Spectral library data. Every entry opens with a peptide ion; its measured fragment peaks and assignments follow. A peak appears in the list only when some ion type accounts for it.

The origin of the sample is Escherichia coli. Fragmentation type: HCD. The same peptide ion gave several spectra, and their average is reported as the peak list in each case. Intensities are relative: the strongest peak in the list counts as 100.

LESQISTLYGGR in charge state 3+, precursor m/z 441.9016
101.0715	34	Q immonium
102.0556	39	E immonium
112.0876	13	R-NH3 immonium
136.0760	84	Y immonium
158.0928	29	y1-NH3
175.1193	86	y1
215.1388	56	a2
243.1339	40	b2
272.1346	8	y3-NH3
289.1626	56	y3
312.1559	8	b3-H2O
452.2260	100	y4
458.2239	23	b4
565.3101	24	y5
666.3565	23	y6
753.3894	11	y7
Est. probability: 99%

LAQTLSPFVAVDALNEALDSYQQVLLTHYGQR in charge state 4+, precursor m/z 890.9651
313.1875	26	b3
360.1977	55	y3
523.2650	42	y4
527.3177	35	b5
614.3453	32	b6
629.3327	30	int. PFVAVD
660.3227	72	y5
661.3343	27	y5 isotope
761.3705	94	y6
796.9148	41	y13++
854.4308	56	y14++
858.4691	29	b8
874.4550	77	y7
910.9704	45	y15++
946.4927	58	y16++
957.5372	25	b9
987.5380	100	y8
1011.0069	30	y17++
1011.5198	43	y17++ isotope
1059.5205	28	y18-NH3++
1068.0366	67	y18++
1086.6132	37	y9
1124.5656	35	y19++
1214.6631	43	y10
1217.6064	37	y21++
1342.7231	34	y11
1592.8079	25	y13
Est. probability: 99%